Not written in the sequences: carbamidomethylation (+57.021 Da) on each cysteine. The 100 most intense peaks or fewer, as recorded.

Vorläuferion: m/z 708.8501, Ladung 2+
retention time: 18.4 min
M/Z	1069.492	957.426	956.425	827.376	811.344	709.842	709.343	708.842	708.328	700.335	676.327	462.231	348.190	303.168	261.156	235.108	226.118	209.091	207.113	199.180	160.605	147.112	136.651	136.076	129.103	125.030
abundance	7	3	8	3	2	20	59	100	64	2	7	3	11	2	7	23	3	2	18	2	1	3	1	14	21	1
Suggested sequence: YALIENNHSNNK (confidence 0.99)
Elemental formula: C60H93N19O21; Precursor mass error: +4.4 ppm; Share of listed intensity explained: 32%; Species: Dictyostelium discoideum
Assignments:
147.11 y1+
261.16 y2+
462.23 y4+
827.38 y7+
956.43 y8+
1069.49 y9+
235.11 b2+
348.19 b3+
129.10 y1-H2O+
207.11 a2+
700.34 parent-NH3++
136.08 immonium Y
957.43 y8+ isotope

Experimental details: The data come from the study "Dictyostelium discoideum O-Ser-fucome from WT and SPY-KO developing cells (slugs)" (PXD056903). The sample derives from Dictyostelium discoideum. Protease for the digest: trypsin. Which instrument and fragmentation? Q Exactive Plus and HCD.